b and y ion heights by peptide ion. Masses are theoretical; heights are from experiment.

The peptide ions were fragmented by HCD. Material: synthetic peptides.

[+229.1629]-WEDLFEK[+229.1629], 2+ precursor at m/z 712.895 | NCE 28
376.276/599 (y1)
416.250/200 (b1)
505.318/200 (y2)
545.292/200 (b2)
652.387/400 (y3)
660.319/999 (b3)
765.471/799 (y4)
773.403/200 (b4)
880.498/200 (y5)
1009.540/400 (y6)
1049.514/200 (b6)

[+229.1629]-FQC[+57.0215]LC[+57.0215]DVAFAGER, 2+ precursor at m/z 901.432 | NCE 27
175.119/709 (y1)
304.162/30 (y2)
361.183/140 (y3)
377.239/619 (b1)
432.220/170 (y4)
505.297/370 (b2)
579.289/130 (y5)
650.326/150 (y6)
665.328/150 (b3)
713.316/10 (y12++)
749.394/999 (y7)
778.412/160 (b4)
864.421/90 (y8)
938.443/70 (b5)
1024.452/110 (y9)
1053.469/500 (b6)
1137.536/60 (y10)
1152.538/100 (b7)
1223.575/120 (b8)
1297.566/70 (y11)
1370.643/60 (b9)
1425.625/80 (y12)
1441.681/40 (b10)
1627.745/30 (b12)

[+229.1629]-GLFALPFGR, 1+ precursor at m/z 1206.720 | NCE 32
175.119/30 (y1)
287.192/20 (b1)
400.276/70 (b2)
476.262/230 (y4)
547.344/180 (b3)
589.346/60 (y5)
618.381/659 (b4)
660.383/60 (y6)
731.465/999 (b5)
807.451/30 (y7)
828.518/30 (b6)
975.586/90 (b7)
1032.608/140 (b8)

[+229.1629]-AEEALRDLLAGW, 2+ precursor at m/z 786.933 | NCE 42
205.097/234 (y1)
262.119/285 (y2)
301.207/221 (b1)
333.156/26 (y3)
430.250/285 (b2)
450.261/130 (b6++)
507.775/726 (b7++)
559.292/532 (b3)
564.317/208 (b8++)
620.859/208 (b9++)
630.330/999 (b4)
656.377/156 (b10++)
684.888/91 (b11++)
743.414/480 (b5)
830.452/65 (y7)
899.515/26 (b6)
943.536/78 (y8)
1014.573/324 (y9)
1127.626/65 (b8)
1143.616/208 (y10)
1240.710/39 (b9)
1272.658/156 (y11)
1311.747/26 (b10)
1368.768/13 (b11)

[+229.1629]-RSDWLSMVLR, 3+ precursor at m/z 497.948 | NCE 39
175.119/190 (y1)
193.639/30 (b1++)
237.155/20 (b2++)
288.203/30 (y2)
294.669/999 (b3++)
387.271/50 (y3)
387.708/50 (b4++)
444.250/40 (b5++)
487.766/130 (b6++)
518.312/60 (y4)
553.287/120 (b7++)
553.787/70 (y9++)
588.330/40 (b3)
602.821/80 (b8++)
605.344/220 (y5)
659.363/20 (b9++)
718.428/50 (y6)
774.410/10 (b4)
887.494/10 (b5)
904.507/140 (y7)
974.526/10 (b6)
1105.566/10 (b7)
1106.566/10 (y9)

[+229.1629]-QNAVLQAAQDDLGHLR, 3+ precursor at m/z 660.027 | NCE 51
175.119/220 (y1)
213.135/10 (y3++)
288.203/70 (y2)
358.229/310 (b1)
425.262/30 (y3)
472.272/949 (b2)
482.283/90 (y4)
543.309/999 (b3)
595.367/190 (y5)
642.377/529 (b4)
710.394/60 (y6)
755.461/100 (b5)
825.421/20 (y7)
883.520/20 (b6)
953.480/10 (y8)
1024.517/10 (y9)

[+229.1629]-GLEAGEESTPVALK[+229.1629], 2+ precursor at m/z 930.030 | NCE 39
287.192/410 (b1)
376.276/999 (y1)
400.276/430 (b2)
489.360/549 (y2)
529.318/799 (b3)
560.397/649 (y3)
600.355/340 (b4)
657.377/210 (b5)
659.465/50 (y4)
756.518/829 (y5)
786.419/380 (b6)
857.566/110 (y6)
915.462/370 (b7)
944.598/140 (y7)
1002.494/260 (b8)
1073.640/80 (y8)
1103.542/310 (b9)
1200.595/10 (b10)
1202.683/20 (y9)
1259.704/90 (y10)
1299.663/140 (b11)
1330.742/80 (y11)
1370.700/120 (b12)
1459.784/30 (y12)
1483.784/60 (b13)

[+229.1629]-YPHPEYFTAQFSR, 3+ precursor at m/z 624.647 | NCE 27
175.119/50 (y1)
262.151/30 (y2)
314.176/230 (b3++)
362.703/20 (b4++)
393.234/220 (b1)
409.219/50 (y3)
427.224/569 (b5++)
428.719/20 (y7++)
490.286/80 (b2)
508.756/260 (b6++)
510.251/30 (y8++)
582.290/100 (b7++)
608.315/140 (y5)
623.299/649 (y10++)
627.345/999 (b3)
632.814/30 (b8++)
668.332/20 (b9++)
709.363/200 (y6)
732.361/20 (b10++)
856.431/150 (y7)
1019.495/200 (y8)
1148.537/40 (y9)
1245.590/40 (y10)

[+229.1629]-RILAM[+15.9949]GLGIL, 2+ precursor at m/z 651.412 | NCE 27
132.102/20 (y1)
245.186/40 (y2)
302.207/10 (y3)
386.271/20 (b1)
415.760/20 (b5++)
444.270/10 (b6++)
500.812/130 (b7++)
529.323/270 (b8++)
585.865/999 (b9++)
612.439/20 (b3)
683.477/20 (b4)
830.512/10 (b5)
1000.617/20 (b7)
1057.639/40 (b8)

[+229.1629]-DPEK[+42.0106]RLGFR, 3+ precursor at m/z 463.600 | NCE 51
175.119/470 (y1)
322.187/50 (y2)
345.197/999 (b1)
379.209/190 (y3)
409.753/30 (y6++)
442.250/100 (b2)
449.253/30 (b5++)
474.275/40 (y7++)
492.293/240 (y4)
522.801/30 (y8++)
534.306/30 (b7++)
571.292/100 (b3)

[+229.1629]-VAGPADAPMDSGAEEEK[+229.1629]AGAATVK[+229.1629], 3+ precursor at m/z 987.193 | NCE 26
740.414/666 (b6)
903.504/333 (y14++)
1110.583/999 (y18++)
1316.170/333 (y23++)